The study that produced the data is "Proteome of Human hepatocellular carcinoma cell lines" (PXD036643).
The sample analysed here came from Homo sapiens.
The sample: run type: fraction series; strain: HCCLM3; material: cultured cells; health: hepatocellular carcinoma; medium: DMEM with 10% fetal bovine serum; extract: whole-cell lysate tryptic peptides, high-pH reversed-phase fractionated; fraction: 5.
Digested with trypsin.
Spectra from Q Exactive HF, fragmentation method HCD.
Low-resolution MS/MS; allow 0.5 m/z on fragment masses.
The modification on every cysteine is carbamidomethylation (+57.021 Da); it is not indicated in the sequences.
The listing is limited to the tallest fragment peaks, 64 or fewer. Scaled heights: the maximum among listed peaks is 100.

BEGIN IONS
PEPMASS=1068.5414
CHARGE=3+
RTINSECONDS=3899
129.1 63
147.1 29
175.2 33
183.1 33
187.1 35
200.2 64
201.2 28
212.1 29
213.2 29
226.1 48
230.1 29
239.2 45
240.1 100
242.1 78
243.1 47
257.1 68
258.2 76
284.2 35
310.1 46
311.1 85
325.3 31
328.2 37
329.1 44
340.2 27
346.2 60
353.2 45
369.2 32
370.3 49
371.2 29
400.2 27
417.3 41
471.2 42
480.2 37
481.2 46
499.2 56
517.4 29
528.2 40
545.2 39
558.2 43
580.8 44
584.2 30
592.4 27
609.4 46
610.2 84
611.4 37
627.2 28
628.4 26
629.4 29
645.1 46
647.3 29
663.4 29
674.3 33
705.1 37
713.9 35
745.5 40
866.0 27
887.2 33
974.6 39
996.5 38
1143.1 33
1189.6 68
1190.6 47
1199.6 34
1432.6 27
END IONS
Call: QQLQEKEEFISTLQAQLSQTQAEQAAQK (high, 90%)
Mods: none; Chemical formula: C136H223N39O50; Calculated mass: 3202.6106 Da; Precursor error: -2.6 ppm; Explained intensity: 26%; Cleavages seen: 12 of 27; Organism: Homo sapiens; Order not shown by the fragments: Q4-E5, K6-F9, I10-L17, S18-Q19, T20-Q21, A26-Q27
Peak annotations:
- 147.1: y1
- 346.2: y3
- 417.3: y4
- 545.2: y5
- 674.3: y6
- 745.5: y7
- 974.6: y9
- 1189.6: y11
- 257.1: b2
- 370.3: b3
- 627.2: b5
- 580.8: b9++
- 328.2: y3-H2O
- 400.2: y4-NH3
- 129.1: y1-H2O or b2++
- 1190.6: y11 isotope